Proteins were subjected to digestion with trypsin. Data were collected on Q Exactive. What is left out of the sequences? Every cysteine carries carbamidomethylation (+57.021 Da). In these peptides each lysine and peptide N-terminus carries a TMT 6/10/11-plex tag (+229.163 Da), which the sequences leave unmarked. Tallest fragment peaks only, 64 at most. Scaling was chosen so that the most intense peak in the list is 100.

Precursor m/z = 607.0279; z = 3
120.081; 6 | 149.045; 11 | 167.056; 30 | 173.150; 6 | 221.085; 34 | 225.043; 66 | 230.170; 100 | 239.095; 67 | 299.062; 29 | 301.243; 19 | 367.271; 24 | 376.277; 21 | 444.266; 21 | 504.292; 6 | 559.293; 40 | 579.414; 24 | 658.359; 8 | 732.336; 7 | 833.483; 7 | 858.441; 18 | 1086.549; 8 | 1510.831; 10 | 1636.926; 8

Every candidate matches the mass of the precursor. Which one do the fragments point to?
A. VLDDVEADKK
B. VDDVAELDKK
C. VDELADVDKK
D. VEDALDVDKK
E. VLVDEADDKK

Answer: B
Number of matched b and y ions: 3 for A, 7 for B, 4 for C, 3 for D and 3 for E.

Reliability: 0.99
Labelled peaks:
mz,ion
230.17,cleaved tag
301.24,a_1
367.27,y_2^2
376.28,y_1
444.27,b_2
559.29,b_3
658.36,b_4
858.44,b_6
1086.55,b_8